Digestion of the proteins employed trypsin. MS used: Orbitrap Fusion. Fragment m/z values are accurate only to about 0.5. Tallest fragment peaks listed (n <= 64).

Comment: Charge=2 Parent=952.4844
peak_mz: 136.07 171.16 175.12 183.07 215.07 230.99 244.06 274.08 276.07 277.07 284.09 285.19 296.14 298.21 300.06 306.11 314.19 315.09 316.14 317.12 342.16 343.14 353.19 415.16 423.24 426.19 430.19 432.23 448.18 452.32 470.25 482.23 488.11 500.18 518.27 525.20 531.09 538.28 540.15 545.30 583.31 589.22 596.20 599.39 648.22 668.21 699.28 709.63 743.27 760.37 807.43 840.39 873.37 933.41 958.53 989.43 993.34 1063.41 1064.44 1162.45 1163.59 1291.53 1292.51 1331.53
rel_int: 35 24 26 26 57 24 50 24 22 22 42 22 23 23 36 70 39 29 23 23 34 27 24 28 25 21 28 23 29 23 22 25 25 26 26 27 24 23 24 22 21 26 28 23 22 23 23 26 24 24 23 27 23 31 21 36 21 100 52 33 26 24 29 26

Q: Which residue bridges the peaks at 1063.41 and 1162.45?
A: The gap equals 99.04 and corresponds to valine (V), which has a residue mass of 99.07.

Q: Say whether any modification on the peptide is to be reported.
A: No modification to report.

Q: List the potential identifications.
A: DVVWLEVPFTSLPDMR (99%)

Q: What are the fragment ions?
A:
  175.12 y1
  306.11 y2
  518.27 y4
  1063.41 y9
  1162.45 y10
  1291.53 y11
  215.07 b2
  314.19 b3
  500.18 b4
  296.14 b3-H2O
  482.23 b4-H2O
  1064.44 y9 isotope
  1163.59 y10 isotope

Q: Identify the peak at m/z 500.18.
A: m/z: 500.18 | Ion: b4 | Description: the first 4 residues (DVVW), charge 1+

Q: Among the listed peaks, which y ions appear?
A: y1, y2, y4, y9, y10 and y11.

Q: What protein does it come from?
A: Substrate-binding region of ABC-type glycine betaine transport system (Tery_1459, Q115S5), residues 227 to 242.

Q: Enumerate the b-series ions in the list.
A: b2, b3 and b4.